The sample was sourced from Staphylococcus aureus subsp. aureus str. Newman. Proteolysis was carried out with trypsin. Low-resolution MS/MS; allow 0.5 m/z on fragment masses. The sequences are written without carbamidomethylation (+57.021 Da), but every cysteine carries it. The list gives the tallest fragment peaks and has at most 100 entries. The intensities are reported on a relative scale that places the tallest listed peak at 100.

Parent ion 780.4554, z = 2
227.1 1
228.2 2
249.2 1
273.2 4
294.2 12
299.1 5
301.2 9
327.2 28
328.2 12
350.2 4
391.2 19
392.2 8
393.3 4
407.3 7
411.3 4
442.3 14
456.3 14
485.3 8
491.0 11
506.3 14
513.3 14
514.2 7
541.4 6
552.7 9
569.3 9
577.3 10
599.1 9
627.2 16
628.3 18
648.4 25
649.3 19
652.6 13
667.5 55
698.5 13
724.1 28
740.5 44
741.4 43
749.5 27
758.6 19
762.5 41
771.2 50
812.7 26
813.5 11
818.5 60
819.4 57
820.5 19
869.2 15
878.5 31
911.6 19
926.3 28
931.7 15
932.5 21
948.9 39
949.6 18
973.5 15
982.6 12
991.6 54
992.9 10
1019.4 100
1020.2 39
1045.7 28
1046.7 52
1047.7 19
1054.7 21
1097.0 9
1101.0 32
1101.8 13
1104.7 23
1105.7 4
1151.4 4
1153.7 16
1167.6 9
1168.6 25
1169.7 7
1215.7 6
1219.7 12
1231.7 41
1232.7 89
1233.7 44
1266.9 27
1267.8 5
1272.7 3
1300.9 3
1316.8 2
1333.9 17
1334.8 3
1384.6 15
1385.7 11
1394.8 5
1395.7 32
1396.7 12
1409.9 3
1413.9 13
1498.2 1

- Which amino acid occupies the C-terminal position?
  Lysine, i.e. K.

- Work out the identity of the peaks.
  294.2 [y2 +FK], 407.3 [y3 +I], 506.3 [y4 +V], 749.5 [y6 +KD], 878.5 [y7 +E], 991.6 [y8 +L], 1104.7 [y9 +I], 1219.7 [y10 +D], 1333.9 [y11 +N], 667.5 [y11++], 724.1 [y12++ +L], 227.1 [b2 +IL], 456.3 [b4 +ND], 569.3 [b5 +I], 1054.7 [b9], 1153.7 [b10 +V], 1266.9 [b11 +I], 1413.9 [b12 +F], 1316.8 [y11-NH3], 1395.7 [b12-H2O], 541.4 [a5], 771.2 [p-H2O++], 1105.7 [y9 isotope], 1267.8 [b11 isotope], 1334.8 [y11 isotope], 1396.7 [b12-H2O isotope]

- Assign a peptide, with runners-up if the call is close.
  ILNDILEKDVIFK [almost certain, 99%]

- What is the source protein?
  Aerobactin biosynthesis IucA/IucC family protein (NWMN_2082, A0A0H3K9S8), residues 367 to 379.